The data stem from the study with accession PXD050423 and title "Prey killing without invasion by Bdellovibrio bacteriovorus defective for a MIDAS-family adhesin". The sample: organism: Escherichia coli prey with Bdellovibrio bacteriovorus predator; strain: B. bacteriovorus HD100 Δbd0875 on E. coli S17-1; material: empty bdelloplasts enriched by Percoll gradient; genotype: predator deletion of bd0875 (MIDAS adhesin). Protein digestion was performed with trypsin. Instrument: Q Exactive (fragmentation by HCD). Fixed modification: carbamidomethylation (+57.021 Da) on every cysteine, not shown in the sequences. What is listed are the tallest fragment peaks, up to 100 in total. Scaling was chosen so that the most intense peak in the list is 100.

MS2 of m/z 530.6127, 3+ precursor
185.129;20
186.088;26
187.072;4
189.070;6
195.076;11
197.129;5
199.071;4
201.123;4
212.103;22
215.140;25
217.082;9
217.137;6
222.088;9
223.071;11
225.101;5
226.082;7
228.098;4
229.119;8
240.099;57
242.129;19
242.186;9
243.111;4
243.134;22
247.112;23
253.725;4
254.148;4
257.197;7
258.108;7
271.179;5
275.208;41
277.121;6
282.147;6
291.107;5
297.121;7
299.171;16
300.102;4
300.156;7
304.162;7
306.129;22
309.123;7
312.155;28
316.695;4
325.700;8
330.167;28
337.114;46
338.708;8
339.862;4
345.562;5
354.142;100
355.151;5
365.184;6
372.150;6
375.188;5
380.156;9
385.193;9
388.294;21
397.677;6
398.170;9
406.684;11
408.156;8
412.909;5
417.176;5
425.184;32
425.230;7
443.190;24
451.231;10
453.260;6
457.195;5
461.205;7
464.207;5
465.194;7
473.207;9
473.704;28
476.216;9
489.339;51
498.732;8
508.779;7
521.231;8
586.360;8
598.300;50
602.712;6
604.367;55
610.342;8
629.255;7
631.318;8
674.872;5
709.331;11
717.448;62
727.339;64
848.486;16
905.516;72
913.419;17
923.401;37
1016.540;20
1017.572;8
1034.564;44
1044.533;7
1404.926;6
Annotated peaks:
y2+ 275.21
y3+ 388.29
y4+ 489.34
y5+ 604.37
y6+ 717.45
y7+ 848.49
y8+ 905.52
y8++ 453.26
y9+ 1034.56
b2+ 258.11
b3+ 372.15
b4+ 443.19
y2-H2O+ 257.20
y5-H2O+ 586.36
y9-H2O+ 1016.54
y9-H2O++ 508.78
b2-H2O+ 240.10
b3-H2O+ 354.14
b4-H2O+ 425.18
int. AL 185.13
int. NA 186.09
int. EG 187.07
int. GM 189.07
int. TL-H2O 197.13
int. DT-H2O 199.07
int. LD-CO 201.12
int. TL 215.14
int. DT 217.08
int. LD 229.12
int. LK 242.19
int. QN 243.11
int. LE 243.13
int. LEG-H2O 282.15
int. NAL 299.17
int. LEG 300.16
int. LDT-H2O 312.16
int. LDT 330.17
int. MLDT 461.21
Proposed sequence: EQNALEGMLDTLKK
Probability: 99%
Mods: none; Molecular formula: C67H116N18O24S; Theoretical neutral mass: 1588.8131 Da; Precursor mass error: +2.0 ppm; Bonds covered: 11 of 13; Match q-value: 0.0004; Neutral mass: 1588.816 Da; Specificity: one end was not made by the enzyme; Order taken from the database: E1-Q2